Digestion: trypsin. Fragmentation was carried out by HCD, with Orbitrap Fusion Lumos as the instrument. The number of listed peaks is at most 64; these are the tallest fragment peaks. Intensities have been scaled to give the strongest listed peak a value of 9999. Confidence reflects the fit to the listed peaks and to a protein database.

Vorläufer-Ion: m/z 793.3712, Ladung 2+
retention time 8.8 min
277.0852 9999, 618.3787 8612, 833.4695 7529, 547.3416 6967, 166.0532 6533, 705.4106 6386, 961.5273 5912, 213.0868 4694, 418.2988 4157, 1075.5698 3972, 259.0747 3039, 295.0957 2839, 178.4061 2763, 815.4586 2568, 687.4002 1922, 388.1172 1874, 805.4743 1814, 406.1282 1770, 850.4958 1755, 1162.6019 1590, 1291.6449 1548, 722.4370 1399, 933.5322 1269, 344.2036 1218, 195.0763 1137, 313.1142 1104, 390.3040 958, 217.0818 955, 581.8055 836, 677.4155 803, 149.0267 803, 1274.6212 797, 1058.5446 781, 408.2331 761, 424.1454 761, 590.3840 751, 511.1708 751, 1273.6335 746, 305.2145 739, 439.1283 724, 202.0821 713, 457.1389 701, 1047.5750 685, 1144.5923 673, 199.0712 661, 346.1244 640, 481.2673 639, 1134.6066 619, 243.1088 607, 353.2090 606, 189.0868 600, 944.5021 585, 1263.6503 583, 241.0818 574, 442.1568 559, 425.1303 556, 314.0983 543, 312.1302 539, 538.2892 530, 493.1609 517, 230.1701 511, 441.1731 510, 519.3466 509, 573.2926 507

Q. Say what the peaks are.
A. y1 at 166.0532 | y2 at 295.0957 | y4 at 511.1708 | b1 at 418.2988 | b2 at 547.3416 | b3 at 618.3787 | b4 at 705.4106 | b5 at 833.4695 | b6 at 961.5273 | b7 at 1075.5698 | b8 at 1162.6019 | b9 at 1291.6449 | y2-H2O at 277.0852 | y3-H2O at 406.1282 | y4-H2O at 493.1609 | b4-H2O at 687.4002 | b5-H2O at 815.4586 | b6-NH3 at 944.5021 | b7-NH3 at 1058.5446 | b8-H2O at 1144.5923 | b9-H2O at 1273.6335 | b9-NH3 at 1274.6212 | a1 at 390.3040 | a2 at 519.3466 | a3 at 590.3840 | a4 at 677.4155 | a5 at 805.4743 | a6 at 933.5322 | a7 at 1047.5750 | a8 at 1134.6066 | a9 at 1263.6503 | SE-CO internal at 189.0868 | SE-H2O internal at 199.0712 | NS internal at 202.0821 | SE internal at 217.0818 | QN internal at 243.1088 | SEE internal at 346.1244 | cleaved tag at 305.2145

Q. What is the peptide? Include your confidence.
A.
  [TMTpro]-LEASQQNSEEM[Oxidation] - confident, 99%

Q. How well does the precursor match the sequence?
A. Compared with the calculated m/z (793.3704), the error amounts to +1.0 ppm.

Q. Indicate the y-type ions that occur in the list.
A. y1, y2 and y4.